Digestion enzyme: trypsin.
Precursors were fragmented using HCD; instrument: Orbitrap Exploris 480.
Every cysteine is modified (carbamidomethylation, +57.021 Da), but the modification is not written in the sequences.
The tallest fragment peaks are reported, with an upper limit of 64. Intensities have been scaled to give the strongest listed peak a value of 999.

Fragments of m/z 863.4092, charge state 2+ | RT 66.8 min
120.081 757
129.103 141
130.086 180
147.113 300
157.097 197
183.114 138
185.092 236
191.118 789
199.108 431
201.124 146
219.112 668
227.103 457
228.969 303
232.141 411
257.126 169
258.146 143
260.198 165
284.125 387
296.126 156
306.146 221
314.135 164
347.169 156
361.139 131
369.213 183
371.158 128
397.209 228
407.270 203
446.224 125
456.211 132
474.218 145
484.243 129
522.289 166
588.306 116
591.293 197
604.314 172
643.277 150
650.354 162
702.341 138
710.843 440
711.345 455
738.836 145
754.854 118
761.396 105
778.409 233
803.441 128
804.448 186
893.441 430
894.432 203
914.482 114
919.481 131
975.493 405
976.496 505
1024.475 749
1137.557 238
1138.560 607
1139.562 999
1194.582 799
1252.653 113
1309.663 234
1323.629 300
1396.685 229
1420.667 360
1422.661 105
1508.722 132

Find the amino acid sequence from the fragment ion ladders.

The precursor is at m/z 863.4092, its charge is 2+, and its neutral mass is 1724.804 Da.

y series, read from the C-terminus, starting from water plus a proton (19.018):
y1 147.113: +128.095 = K
y2 260.198: +113.085 = L/I
y3 407.270: +147.072 = F
y4 522.289: +115.019 = D
y5 650.354: +128.065 = Q
y6 778.409: +128.055 = Q
y7 893.441: +115.032 = D
y8 1024.475: +131.034 = M
y9 1137.557: +113.082 = L/I
y10 1194.582: +57.025 = G
y11 1323.629: +129.047 = E
y12 1420.667: +97.038 = P
Last y ion to MH+: 305.14 = an unread stretch

Reading from the N-terminal end, the b series starts at a proton (1.007):
b2 219.112: +218.105 = a gap that fits A + F (order open)
b3 306.146: +87.034 = S
b 702.341: +396.195 = an unread stretch

Partial sequence: {218.105}SPEGLMDQQDFLK. Leu and Ile weigh the same, so both are written L.

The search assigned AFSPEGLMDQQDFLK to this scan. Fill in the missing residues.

- AF: calculated 218.106, observed 218.105
The whole peptide comes to 1724.808 Da, against 1724.804 measured.

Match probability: 99%
Assignments:
  1194.582 y10
  191.118 a2
  120.081 immonium F
  1024.475 y8
  219.112 b2
  227.103 int PE
  711.345 y12++ iso1
  710.843 y12++
  199.108 int PE-CO
  893.441 y7
  284.125 int PEG
  1420.667 y12
  1323.629 y11
  147.113 y1
  1137.557 y9
  185.092 int SP
  778.409 y6
  397.209 int PEGL
  306.146 b3
  407.270 y3
  157.097 int SP-CO
  130.086 y1-NH3
  257.126 int QQ
  522.289 y4
  260.198 y2
  314.135 int SPE
  650.354 y5
  296.126 int SPE-H2O
  643.277 int PEGLMD
  129.103 y1-H2O
  702.341 b7
  371.158 int SPEG
  761.396 y6-NH3
Another precursor seems to contribute: ISESGIYGDLVMIDGR (2+, m/z 862.93): b2 201.124, y2 232.141, y3 347.169, b5 474.218, y5 591.293, y7 803.441, y9 975.493, y10 1138.560